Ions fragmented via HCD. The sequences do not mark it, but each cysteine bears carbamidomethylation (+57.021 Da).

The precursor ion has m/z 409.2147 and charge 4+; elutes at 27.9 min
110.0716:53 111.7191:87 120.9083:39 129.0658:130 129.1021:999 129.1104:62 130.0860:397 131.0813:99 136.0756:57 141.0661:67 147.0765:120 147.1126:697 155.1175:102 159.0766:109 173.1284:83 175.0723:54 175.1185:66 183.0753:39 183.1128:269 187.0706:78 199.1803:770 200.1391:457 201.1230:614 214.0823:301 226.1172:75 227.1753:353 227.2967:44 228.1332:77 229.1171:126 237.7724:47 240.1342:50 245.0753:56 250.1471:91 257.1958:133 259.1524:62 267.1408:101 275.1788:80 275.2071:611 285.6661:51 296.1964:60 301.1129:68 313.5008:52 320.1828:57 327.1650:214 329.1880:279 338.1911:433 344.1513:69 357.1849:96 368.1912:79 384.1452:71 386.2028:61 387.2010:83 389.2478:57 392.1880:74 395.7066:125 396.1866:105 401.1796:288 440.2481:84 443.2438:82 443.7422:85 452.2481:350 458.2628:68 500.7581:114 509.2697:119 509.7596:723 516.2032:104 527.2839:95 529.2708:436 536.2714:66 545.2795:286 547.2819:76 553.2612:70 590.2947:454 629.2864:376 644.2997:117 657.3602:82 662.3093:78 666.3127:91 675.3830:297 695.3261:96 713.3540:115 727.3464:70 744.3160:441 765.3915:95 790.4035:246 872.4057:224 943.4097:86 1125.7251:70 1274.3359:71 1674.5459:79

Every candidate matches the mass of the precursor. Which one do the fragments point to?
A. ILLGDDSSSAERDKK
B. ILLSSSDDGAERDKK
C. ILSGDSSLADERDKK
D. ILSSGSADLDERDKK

ILSSGSADLDERDKK (D). Matched fragment ions of the b and y series: 5 for A, 5 for B, 7 for C and 11 for D.

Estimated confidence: 0.99
Matched peaks: {"147.11": "y1", "275.21": "y2", "675.38": "y5", "338.19": "y5^2+", "790.40": "y6", "395.71": "y6^2+", "452.25": "y7^2+", "509.76": "y8^2+", "545.28": "y9^2+", "227.18": "b2", "458.26": "b5", "129.10": "y1-H2O", "130.09": "y1-NH3", "257.20": "y2-H2O", "329.19": "y5-H2O^2+", "443.24": "y7-H2O^2+", "500.76": "y8-H2O^2+", "536.27": "y9-H2O^2+", "695.33": "y13-H2O^2+", "296.20": "b3-H2O", "440.25": "b5-H2O", "527.28": "b6-H2O", "199.18": "a2", "131.08": "SA-CO internal", "141.07": "SA-H2O internal", "147.08": "SS-CO internal", "159.08": "SA internal", "173.13": "LS-CO internal", "175.07": "SS internal", "183.11": "LS-H2O internal", "187.07": "AD internal", "201.12": "LS internal", "229.12": "DL internal", "245.08": "DE internal", "401.18": "DER internal", "516.20": "DERD internal", "529.27": "ERDK internal", "443.74": "y7-H2O^2+ M+1"}